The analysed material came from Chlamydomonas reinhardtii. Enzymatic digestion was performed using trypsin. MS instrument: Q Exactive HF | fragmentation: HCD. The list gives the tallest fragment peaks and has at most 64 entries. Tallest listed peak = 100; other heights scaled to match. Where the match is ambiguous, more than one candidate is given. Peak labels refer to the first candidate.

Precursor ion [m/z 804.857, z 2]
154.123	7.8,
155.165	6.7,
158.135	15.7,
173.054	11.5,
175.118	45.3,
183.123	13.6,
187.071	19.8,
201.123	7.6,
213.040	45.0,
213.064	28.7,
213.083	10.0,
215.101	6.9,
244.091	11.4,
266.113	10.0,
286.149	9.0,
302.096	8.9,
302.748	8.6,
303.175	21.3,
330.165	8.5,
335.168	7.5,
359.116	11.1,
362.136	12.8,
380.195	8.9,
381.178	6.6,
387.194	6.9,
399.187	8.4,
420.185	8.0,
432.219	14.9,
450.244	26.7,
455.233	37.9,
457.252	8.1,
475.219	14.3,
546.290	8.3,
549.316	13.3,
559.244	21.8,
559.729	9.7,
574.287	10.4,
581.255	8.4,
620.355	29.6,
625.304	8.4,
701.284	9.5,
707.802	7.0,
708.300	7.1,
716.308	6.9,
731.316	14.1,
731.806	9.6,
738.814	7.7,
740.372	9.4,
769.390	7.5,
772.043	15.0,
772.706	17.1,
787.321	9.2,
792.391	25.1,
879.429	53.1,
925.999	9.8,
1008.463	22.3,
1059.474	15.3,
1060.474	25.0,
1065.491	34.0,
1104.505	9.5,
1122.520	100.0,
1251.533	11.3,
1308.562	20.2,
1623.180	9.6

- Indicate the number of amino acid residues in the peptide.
  Peptide length = 16 residues.

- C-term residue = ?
  Arginine, written R.

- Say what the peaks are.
  175.118 (y1 +R); 303.175 (y2 +Q); 450.244 (y3 +F); 549.316 (y4 +V); 620.355 (y5 +A); 792.391 (y7 +GD); 879.429 (y8 +S); 1008.463 (y9 +E); 1065.491 (y10 +G); 1122.520 (y11 +G); 1308.562 (y13 +GE); 286.149 (y2-NH3); 1104.505 (y11-H2O); 738.814 (y15-H2O 2+); 173.054 (internal-GD); 187.071 (internal-GE); 244.091 (internal-GEG)

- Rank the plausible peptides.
  NGEGEGGESGDAVFQR
Certainty: 90%